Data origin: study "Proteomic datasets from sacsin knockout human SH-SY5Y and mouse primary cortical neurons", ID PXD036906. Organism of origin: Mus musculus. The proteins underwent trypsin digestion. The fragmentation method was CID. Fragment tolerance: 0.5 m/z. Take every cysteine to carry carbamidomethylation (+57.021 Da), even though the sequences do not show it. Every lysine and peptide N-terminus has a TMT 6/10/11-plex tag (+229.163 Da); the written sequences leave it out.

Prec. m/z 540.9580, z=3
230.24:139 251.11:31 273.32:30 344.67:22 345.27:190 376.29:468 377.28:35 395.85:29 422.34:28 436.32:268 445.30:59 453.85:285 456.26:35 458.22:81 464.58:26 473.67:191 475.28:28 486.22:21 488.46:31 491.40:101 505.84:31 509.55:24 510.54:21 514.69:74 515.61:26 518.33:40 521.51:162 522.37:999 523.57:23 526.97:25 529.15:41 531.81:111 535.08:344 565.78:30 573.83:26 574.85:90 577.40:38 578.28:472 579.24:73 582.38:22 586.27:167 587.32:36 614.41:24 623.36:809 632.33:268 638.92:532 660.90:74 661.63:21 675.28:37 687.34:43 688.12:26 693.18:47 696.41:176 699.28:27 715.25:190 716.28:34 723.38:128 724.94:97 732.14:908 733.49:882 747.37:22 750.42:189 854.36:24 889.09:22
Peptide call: DLQERGDSDK (prob. 99%)
PTMs: only the fixed ones
Calculated mass: 1619.8521 Da
Precursor mass error: +0.1 ppm
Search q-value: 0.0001
Species: Mus musculus
Observed mass: 1619.852 Da
Residues the ladder does not order: G6-D7
Ions assigned:
b7^2: 522.37
b9^2: 623.36
y9^2: 638.92
y3: 578.28
y1: 376.29
prec-18^3: 535.08
y6^2: 453.85
b5^2: 436.32
b1: 345.27
b4: 715.25
y5: 750.42
b3: 586.27
y2: 491.40
b2: 458.22
y3 isotope: 579.24
y7^2: 518.33
b3 isotope: 587.32
y1 isotope: 377.28
b4 isotope: 716.28
b8^2: 565.78
y8^2: 582.38